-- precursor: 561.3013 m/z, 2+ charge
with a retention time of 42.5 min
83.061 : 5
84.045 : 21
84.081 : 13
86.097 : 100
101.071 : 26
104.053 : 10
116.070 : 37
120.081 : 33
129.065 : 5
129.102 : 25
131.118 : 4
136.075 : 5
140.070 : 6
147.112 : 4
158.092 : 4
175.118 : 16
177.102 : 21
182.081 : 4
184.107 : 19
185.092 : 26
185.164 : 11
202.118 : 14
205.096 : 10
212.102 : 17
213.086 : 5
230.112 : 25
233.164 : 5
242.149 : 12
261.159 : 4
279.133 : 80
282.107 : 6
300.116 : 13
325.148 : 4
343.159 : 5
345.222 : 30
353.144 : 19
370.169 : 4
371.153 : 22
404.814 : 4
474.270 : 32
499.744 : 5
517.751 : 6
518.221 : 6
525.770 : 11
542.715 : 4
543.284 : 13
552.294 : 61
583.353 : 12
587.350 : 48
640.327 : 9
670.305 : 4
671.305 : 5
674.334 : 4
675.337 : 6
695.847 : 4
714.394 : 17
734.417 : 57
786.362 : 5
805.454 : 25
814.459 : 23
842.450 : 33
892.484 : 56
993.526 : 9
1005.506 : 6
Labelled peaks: imm(L/I) 86.10 | prec-H2O^2+ 552.29 | y6 734.42 | y8 892.48 | y5 587.35 | imm(F) 120.08 | y4 474.27 | y3 345.22 | a1 101.07 | b2 230.11 | y7 805.45 | b4-NH3 371.15 | imm(E-H2O) 84.05 | b2-H2O 212.10 | y1 175.12 | a2 202.12 | b3-NH3 300.12 | y9 993.53 | b5-NH3 518.22 | b2-NH3 213.09 | int FI-CO 233.16 | b4-H2O 370.17 | y1-NH3 158.09 | int FI 261.16
Putative IDs:
1. QTSAFIEGLR (confidence 0.99)
Modified residues: none
Chemical formula: C49H80N14O16
Mass error: +0.3 ppm
Share of listed intensity explained: 56%
Bonds covered: 8 of 9
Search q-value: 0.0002
Protein: BEM1-interacting protein 2 (BOI2, P39969)
Taxon: Saccharomyces cerevisiae
Order not shown by the fragments: G8-L9

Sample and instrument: Source organism: Saccharomyces cerevisiae. The study tests whether N-terminal acetyltransferases NatA, NatB and NatC bind translating ribosomes that make specific sets of proteins, especially mitochondrial precursors for NatC. Protein A-tagged catalytic subunits (Ard1p, Nat3p, Mak3p) were immunoprecipitated by selective translating ribosome affinity purification, with an untagged strain as control. Co-purified proteins were identified by label-free LC-MS/MS in two independent experiments. Sample conditions: strain: BY4741; material: cells; genotype: MAK3-protein A tagged; treatment: bait Mak3p (NatC); extract: IgG affinity purification of translating ribosomes (sel-TRAP). Cleaved with trypsin. Fragment spectra were generated by HCD and measured on Q Exactive.